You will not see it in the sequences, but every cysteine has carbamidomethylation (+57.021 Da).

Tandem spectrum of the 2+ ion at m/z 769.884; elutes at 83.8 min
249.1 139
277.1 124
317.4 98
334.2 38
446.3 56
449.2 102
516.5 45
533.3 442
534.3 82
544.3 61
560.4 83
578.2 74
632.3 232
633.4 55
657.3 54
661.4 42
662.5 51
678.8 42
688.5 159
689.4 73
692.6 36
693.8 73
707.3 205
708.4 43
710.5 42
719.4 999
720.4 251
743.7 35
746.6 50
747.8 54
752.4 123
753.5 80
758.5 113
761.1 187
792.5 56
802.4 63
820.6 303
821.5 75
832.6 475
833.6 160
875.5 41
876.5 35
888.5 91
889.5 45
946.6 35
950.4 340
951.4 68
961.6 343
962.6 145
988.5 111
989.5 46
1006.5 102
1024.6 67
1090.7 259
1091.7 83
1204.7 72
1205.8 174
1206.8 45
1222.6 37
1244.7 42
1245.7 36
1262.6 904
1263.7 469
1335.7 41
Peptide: no reliable match

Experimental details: Species: Staphylococcus aureus subsp. aureus str. Newman. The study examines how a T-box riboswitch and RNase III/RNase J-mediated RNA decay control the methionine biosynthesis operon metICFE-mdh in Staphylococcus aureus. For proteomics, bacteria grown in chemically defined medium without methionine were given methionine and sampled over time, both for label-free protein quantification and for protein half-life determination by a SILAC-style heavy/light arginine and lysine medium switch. Sample conditions: strain: Newman; material: cells; medium: chemically defined medium without methionine; treatment: methionine addition after methionine deprivation; dose: 10 mM methionine; time: 240 min after methionine addition; method: Orbitrap Elite, label-free. Proteolysis: trypsin. Peptides were fragmented with CID. Low-resolution MS/MS; allow 0.5 m/z on fragment masses.